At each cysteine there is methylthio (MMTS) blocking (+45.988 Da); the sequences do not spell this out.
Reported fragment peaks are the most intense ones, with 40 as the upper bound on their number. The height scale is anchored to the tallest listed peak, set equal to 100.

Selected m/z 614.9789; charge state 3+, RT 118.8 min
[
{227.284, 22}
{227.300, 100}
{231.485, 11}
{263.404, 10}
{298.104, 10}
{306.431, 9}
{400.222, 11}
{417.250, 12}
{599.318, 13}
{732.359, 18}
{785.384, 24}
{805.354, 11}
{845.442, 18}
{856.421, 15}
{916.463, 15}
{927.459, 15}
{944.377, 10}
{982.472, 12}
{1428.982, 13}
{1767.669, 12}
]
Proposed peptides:
1) FPTLASDIAAAAN(-17.03)EALER 35%
Precursor neutral mass: 1841.915 Da
Fragment annotation:
| m/z | ion |
|---|---|
| 298.104 | int AN(-17.03)E |
| 400.222 | y3-NH3 |
| 417.250 | y3 |
| 599.318 | b6-H2O |
| 732.359 | b7 |
| 785.384 | y7 |
| 845.442 | b8 |
| 856.421 | y8 |
| 927.459 | y9 |

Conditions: Source organism: Arabidopsis thaliana. The enzyme used for digestion was trypsin. Note that the data were acquired on Orbitrap Exploris 480 with HCD fragmentation.